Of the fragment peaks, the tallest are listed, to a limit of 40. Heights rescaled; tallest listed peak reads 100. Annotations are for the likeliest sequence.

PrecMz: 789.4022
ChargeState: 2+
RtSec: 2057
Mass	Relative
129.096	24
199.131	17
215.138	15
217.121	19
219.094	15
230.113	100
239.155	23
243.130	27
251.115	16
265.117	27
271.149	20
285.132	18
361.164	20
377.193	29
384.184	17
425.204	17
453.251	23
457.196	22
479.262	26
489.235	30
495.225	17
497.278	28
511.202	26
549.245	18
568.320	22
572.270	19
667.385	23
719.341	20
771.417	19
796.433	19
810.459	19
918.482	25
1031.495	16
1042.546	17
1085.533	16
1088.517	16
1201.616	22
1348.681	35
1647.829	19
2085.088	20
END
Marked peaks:
230.11 → y2 +PN
377.19 → y3 +F
243.13 → b2 +IE
1031.50 → b10
1201.62 → b12 +AV
1348.68 → b13 +F
771.42 → y8-NH3
215.14 → a2
384.18 → internal PGTGA
497.28 → internal PGTGAL
Assignment: IEYEPGTGALAVFPN
Conf.: very likely
Modifications: none
Precursor error: +7.9 ppm
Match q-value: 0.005
Protein match: Calsyntenin-1 (CLSTN1, O94985)
Observed mass: 1576.790 Da
Stretches of unproven order: I1-E2, Y3-L10, A11-V12, P14-N15

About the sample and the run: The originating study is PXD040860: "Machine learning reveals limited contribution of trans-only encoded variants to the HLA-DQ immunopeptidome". The sample derives from Homo sapiens. Sample conditions: run type: fraction series; strain: IHW09075; material: HLA-homozygous B lymphoblastoid cells; medium: RPMI with 15% fetal bovine serum and sodium pyruvate; extract: HLA-DQ-bound peptides (SPVL3 antibody affinity eluate); fraction: RP-HPLC fraction 23. Take into account that no protease digestion was applied to these peptides. Source instrument: TripleTOF 5600.